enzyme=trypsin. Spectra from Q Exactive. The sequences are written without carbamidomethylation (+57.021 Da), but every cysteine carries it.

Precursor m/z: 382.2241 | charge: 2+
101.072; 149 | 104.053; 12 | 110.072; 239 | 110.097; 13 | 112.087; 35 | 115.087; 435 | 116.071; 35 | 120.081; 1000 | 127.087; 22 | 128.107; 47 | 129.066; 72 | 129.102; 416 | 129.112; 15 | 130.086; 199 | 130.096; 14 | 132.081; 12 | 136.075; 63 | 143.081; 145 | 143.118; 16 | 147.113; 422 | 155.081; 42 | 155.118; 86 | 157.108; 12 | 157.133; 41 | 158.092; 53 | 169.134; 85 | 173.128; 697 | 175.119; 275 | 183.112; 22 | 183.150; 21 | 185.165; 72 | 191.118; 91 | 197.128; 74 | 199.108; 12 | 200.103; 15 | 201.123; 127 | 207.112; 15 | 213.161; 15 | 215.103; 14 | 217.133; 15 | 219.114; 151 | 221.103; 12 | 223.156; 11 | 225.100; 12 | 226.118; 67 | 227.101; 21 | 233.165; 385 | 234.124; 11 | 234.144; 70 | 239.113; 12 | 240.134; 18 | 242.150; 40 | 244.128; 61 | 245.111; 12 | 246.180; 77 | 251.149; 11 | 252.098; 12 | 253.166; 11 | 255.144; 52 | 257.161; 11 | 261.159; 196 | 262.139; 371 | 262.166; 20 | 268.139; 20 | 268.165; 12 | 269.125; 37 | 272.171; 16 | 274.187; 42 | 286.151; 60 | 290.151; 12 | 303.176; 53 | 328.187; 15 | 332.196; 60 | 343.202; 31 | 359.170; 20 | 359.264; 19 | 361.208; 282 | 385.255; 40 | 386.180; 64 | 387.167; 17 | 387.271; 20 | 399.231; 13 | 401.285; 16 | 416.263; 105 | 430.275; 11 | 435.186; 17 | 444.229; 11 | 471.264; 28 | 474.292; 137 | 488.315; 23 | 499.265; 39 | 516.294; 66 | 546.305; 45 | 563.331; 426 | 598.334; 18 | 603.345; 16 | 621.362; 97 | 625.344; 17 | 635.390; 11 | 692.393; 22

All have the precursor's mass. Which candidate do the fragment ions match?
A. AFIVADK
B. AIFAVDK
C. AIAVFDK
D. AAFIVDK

D (AAFIVDK).

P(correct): 0.90
Explained peaks:
| m/z | ion |
|---|---|
| 115.087 | a2 |
| 120.081 | imm F |
| 129.102 | y1-H2O |
| 130.086 | y1-NH3 |
| 143.081 | b2 |
| 147.113 | y1 |
| 244.128 | y2-H2O |
| 245.111 | y2-NH3 |
| 262.139 | y2 |
| 290.151 | b3 |
| 328.187 | internal IVD |
| 332.196 | internal AFI |
| 343.202 | y3-H2O |
| 361.208 | y3 |
| 474.292 | y4 |
| 603.345 | y5-H2O |
| 621.362 | y5 |
| 692.393 | y6 |